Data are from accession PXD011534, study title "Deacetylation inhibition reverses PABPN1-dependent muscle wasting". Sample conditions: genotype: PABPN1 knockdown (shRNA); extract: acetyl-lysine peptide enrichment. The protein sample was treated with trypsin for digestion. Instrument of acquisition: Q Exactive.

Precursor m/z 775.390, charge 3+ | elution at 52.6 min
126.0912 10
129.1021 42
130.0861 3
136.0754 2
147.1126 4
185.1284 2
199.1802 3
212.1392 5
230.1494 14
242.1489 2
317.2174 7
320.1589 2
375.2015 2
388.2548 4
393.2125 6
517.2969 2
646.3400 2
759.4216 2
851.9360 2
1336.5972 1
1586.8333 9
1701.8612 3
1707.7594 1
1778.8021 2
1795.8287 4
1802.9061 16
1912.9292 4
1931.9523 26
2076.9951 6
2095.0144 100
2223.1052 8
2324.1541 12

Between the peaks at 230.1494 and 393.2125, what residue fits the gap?
Taking the difference yields 163.0631, in agreement with tyrosine (Y), residue mass 163.0633.

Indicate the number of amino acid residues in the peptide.
A total of 19 residues.

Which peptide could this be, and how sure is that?
TKYETDAIQRTEELEEAK(ac)K
Reliability: very strong

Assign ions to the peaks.
immonium K(ac)-NH3 at 126.0912, y1-H2O at 129.1021, y1-NH3 at 130.0861, immonium Y at 136.0754, y1 at 147.1126, int AI at 185.1284, b2-H2O at 212.1392, b2 at 230.1494, int IQ at 242.1489, y2 at 317.2174, b3-H2O at 375.2015, y3 at 388.2548, b3 at 393.2125, y4 at 517.2969, y5 at 646.3400, y6 at 759.4216, y13 at 1586.8333, y14 at 1701.8612, y15 at 1802.9061, y16 at 1931.9523, y17-H2O at 2076.9951, y17 at 2095.0144, y18 at 2223.1052, precursor at 2324.1541

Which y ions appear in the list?
y1, y2, y3, y4, y5, y6, y13, y14, y15, y16, y17 and y18.

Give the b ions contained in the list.
b2 and b3.

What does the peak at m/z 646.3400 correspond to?
m/z 646.3400 represents y5, namely the last 5 residues (EEAKK), charge 1+.